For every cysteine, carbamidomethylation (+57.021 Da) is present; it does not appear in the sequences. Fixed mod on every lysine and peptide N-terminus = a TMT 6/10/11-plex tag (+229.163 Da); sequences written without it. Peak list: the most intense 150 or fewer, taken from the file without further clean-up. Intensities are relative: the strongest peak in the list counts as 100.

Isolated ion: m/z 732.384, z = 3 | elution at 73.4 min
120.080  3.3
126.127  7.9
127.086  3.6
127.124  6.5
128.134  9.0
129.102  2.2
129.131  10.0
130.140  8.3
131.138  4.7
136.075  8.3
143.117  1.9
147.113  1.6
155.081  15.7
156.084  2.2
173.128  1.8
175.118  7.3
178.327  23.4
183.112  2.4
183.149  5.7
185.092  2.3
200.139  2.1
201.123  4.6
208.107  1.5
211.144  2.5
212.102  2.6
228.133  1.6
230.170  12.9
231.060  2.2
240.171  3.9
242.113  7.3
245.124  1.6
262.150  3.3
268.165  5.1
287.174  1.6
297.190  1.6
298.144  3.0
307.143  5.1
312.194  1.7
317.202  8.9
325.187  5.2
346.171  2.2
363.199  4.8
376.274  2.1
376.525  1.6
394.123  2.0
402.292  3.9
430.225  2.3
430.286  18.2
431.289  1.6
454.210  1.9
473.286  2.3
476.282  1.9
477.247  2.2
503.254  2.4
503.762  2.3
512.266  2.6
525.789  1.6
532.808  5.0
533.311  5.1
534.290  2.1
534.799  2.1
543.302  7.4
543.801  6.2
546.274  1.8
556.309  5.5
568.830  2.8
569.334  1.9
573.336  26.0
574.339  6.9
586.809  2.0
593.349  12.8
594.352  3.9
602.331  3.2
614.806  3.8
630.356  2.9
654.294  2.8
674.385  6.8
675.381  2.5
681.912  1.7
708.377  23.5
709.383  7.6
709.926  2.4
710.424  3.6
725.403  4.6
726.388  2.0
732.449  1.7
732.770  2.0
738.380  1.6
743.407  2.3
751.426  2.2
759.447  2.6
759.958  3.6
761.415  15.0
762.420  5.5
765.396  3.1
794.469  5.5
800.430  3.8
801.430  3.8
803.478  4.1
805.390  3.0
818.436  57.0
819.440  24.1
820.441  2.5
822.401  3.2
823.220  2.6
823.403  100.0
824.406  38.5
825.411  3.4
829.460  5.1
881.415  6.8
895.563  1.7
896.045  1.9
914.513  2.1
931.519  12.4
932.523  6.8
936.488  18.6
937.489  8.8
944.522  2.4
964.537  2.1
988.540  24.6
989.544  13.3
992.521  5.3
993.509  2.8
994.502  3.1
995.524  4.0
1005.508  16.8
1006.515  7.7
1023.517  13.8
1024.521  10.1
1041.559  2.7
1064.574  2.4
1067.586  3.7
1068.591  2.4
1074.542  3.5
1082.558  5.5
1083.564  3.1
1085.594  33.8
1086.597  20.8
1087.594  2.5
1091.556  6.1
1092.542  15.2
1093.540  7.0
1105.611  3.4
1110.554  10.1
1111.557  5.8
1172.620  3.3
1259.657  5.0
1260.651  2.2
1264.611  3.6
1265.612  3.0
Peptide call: SIYDDISSPGLGSTPLTSR
Estimated probability: 0.99
Modified residues: only the fixed ones
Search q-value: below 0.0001
Protein match: Nucleoporin NUP35 (NUP35, Q8NFH5)
Protein positions: 93-111
Order taken from the database: none
Ions assigned: 823.403 b5, 818.436 y8, 824.406 b5 isotope, 1085.594 y11, 573.336 y5, 988.540 y10, 819.440 y8 isotope, 708.377 b4, 1086.597 y11 isotope, 936.488 b6, 430.286 b2, 1005.508 b7-H2O, 155.081 int. PG, 1092.542 b8-H2O, 761.415 y7, 1023.517 b7, 989.544 y10 isotope, 230.170 tag ion, 593.349 b3, 931.519 y9, 1024.521 b7 isotope, 1110.554 b8, 129.131 reporter, 128.134 reporter, 317.202 b1, 937.489 b6 isotope, 130.140 reporter, 136.075 immonium Y, 126.127 reporter, 1006.515 b7-H2O isotope, 709.383 b4 isotope, 543.302 y11++, 175.118 y1, 242.113 int. SPG, 1093.540 b8-H2O isotope, 574.339 y5 isotope, 932.523 y9 isotope, 674.385 y6, 127.124 reporter, 543.801 y11++ isotope, 1111.557 b8 isotope, 183.149 int. PL-CO, 556.309 y5-NH3, 762.420 y7 isotope, 1082.558 a8, 325.187 int. PGLG, 268.165 int. PGL, 1259.657 y13, 363.199 y3, 131.138 reporter, 201.123 int. IS, 995.524 a7, 402.292 a2, 594.352 b3 isotope, 801.430 y8-H2O isotope, 800.430 y8-H2O, 1067.586 y11-H2O, 127.086 int. PG-CO, 825.411 b5 2nd isotope, 262.150 y2, 1172.620 y12, 1083.564 a8 isotope, 805.390 b5-H2O, 1087.594 y11 2nd isotope, 820.441 y8 2nd isotope, 211.144 int. PL, 183.112 int. IS-H2O, 1068.591 y11-H2O isotope, 185.092 int. SP, 743.407 y7-H2O, 156.084 int. PG isotope, 231.060 int. DD, 346.171 y3-NH3, 1260.651 y13 isotope, 534.290 y11-H2O++, 394.123 int. YDD, 476.282 y4, 173.128 int. IS-CO, 312.194 int. TPL, 431.289 b2 isotope, 245.124 y2-NH3, 228.133 int. GLG, 287.174 y5++

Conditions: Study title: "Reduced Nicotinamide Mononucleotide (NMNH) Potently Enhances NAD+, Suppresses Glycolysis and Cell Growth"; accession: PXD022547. Organism(s): Homo sapiens. Recorded for this sample: material: cultured cells. The peptides come from proteins digested with trypsin. Data were collected with HCD fragmentation on Orbitrap Fusion Lumos.